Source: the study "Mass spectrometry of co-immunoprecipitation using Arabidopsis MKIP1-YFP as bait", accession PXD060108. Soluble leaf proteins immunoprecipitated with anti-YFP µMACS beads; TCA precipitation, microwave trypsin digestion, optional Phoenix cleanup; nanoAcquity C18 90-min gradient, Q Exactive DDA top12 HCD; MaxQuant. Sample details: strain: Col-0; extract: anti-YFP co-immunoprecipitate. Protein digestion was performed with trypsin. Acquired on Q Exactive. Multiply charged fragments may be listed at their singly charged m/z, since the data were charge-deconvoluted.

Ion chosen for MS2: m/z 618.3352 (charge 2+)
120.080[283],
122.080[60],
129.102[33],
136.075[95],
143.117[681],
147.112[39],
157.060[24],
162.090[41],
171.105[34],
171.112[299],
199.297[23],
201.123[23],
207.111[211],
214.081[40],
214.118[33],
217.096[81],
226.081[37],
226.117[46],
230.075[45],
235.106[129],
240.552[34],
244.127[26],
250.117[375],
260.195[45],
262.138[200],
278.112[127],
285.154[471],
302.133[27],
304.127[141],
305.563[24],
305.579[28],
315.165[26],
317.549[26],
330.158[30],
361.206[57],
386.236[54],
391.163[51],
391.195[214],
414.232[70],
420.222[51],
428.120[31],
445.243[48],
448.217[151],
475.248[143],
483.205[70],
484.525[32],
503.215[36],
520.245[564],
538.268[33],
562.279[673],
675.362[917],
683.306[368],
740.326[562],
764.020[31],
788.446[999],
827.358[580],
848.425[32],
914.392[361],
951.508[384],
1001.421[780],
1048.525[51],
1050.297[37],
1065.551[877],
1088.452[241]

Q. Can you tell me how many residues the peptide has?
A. Residues: 11.

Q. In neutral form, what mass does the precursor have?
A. It comes to 1234.656 Da, via (m/z − 1.00728) × 2.

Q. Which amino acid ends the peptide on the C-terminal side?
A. It is lysine (K).

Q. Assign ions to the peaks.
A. {"147.112": "y1 +K", "262.138": "y2 +D", "361.206": "y3 +V", "475.248": "y4 +N", "562.279": "y5 +S", "675.362": "y6 +L", "788.446": "y7 +L", "951.508": "y8 +Y", "1065.551": "y9 +N", "171.112": "b2 +AV", "285.154": "b3 +N", "448.217": "b4 +Y", "129.102": "y1-H2O", "244.127": "y2-H2O", "1048.525": "y9-NH3", "143.117": "a2", "420.222": "a4", "201.123": "internal LS", "214.118": "internal VN", "250.117": "internal NY-CO", "278.112": "internal NY", "315.165": "internal LSN", "391.195": "internal NYL", "414.232": "internal LSNV", "136.075": "Y immonium"}

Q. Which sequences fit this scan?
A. AVNYLLSNVDK, high, 99%

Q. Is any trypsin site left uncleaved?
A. No missed cleavages.

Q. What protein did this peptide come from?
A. Coatomer subunit beta-1 (At4g31480, Q9SV21), residues 203 to 213; it is shared, with other genes numbering 2.

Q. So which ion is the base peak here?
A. At m/z 788.446 the ion is y7, which denotes the last 7 residues (LLSNVDK), charge 1+.